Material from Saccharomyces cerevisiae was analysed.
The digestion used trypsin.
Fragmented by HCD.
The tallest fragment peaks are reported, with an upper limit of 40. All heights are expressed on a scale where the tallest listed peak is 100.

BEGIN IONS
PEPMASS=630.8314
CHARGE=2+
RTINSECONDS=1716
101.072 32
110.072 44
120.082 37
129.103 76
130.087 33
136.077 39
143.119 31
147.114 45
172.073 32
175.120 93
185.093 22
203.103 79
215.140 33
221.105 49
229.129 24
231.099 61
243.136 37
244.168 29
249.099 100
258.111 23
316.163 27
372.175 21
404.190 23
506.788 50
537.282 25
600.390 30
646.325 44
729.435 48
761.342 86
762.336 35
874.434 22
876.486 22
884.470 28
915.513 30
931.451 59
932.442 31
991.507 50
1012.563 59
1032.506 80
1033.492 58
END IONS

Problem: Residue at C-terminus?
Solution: K, lysine.

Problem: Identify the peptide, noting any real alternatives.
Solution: [Gln->pyro-Glu]-QHPWELSRPK (prob. 99%)

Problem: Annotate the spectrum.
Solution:
147.114,y_1+
244.168,y_2+
600.390,y_5+
729.435,y_6+
915.513,y_7+
1012.563,y_8+
506.788,y_8++
249.099,b_2+
129.103,y_1-H2O+
130.087,y_1-NH3+
221.105,a_2+
101.072,imm Q
110.072,imm H

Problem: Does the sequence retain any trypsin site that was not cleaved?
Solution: None were missed.

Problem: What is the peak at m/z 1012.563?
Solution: That peak, m/z 1012.563, is y_8+: the last 8 residues (PWELSRPK), charge 1+.

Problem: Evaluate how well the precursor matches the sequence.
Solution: Calc. m/z 630.8278, error +5.7 ppm.